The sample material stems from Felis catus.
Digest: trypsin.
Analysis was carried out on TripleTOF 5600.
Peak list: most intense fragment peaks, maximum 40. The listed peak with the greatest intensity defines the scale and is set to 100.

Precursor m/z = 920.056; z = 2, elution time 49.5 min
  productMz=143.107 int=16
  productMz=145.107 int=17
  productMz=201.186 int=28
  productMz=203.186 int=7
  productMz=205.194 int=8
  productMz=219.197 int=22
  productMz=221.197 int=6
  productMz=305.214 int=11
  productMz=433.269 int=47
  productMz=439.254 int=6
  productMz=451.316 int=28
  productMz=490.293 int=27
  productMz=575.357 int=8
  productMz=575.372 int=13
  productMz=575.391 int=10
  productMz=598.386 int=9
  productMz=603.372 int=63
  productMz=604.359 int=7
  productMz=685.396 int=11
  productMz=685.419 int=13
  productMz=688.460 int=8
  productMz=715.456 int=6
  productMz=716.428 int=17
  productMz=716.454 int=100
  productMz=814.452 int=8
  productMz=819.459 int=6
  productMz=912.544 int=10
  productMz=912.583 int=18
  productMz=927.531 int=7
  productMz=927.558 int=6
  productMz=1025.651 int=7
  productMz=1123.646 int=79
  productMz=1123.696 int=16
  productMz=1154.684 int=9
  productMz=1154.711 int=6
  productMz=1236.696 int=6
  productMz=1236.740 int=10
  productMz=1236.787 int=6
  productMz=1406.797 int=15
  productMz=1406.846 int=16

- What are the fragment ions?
  451.316 -> y1 | 598.386 -> y2 | 685.419 -> y3 | 814.452 -> y4 | 927.558 -> y5 | 1123.646 -> y7 | 1236.740 -> y8 | 1406.846 -> y10 | 433.269 -> b1 | 490.293 -> b2 | 603.372 -> b3 | 716.454 -> b4 | 912.583 -> b6 | 1025.651 -> b7 | 1154.711 -> b8 | 575.372 -> a3 | 688.460 -> a4 | 439.254 -> int(PVLE) | 305.214 -> tag ion

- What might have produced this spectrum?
  [iTRAQ8plex]-QGLLPVLESFK[iTRAQ8plex] (prob. 0.99)

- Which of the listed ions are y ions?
  y1, y2, y3, y4, y5, y7, y8 and y10.

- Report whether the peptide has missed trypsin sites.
  No, none.

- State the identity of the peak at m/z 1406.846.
  m/z 1406.846 = y10; the last 10 residues (GLLPVLESFK), charge 1+.